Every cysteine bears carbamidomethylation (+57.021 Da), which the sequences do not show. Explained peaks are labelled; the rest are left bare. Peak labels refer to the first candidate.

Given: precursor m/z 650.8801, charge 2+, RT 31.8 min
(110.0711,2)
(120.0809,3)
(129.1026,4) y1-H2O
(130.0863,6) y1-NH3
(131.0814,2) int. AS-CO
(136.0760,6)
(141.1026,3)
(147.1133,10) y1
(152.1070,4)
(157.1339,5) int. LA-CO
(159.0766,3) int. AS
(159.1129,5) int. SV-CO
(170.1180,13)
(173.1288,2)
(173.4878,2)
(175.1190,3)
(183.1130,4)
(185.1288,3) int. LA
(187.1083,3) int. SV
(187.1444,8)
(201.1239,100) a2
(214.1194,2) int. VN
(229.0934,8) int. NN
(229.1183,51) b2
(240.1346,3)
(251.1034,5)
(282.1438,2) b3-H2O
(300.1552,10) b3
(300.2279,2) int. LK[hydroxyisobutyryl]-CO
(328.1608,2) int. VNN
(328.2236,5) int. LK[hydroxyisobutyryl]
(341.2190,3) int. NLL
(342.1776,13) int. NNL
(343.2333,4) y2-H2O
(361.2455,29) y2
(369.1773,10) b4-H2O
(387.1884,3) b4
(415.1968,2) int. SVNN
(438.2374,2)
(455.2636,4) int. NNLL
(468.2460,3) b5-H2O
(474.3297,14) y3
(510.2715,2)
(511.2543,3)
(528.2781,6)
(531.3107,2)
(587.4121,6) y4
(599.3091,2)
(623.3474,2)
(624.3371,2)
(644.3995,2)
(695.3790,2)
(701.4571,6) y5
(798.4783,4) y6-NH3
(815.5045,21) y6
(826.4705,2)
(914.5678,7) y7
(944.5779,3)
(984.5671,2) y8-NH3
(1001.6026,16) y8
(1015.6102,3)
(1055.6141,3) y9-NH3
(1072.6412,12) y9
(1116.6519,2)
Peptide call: DLASVNNLLK[hydroxyisobutyryl]K 0.90
Modified residues: hydroxyisobutyrylation on K10 | Calculated monoisotopic mass: 1299.7398 Da | Intensity explained: 81% | Backbone bonds with an ion: 9 of 10 | Protein: Spectrin alpha chain, non-erythrocytic 1 (Sptan1, P16546) | Organism: Mus musculus

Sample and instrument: Sample source (organism): Mus musculus. Digestion protease: trypsin. Instrument = Q Exactive Plus; fragmentation = HCD.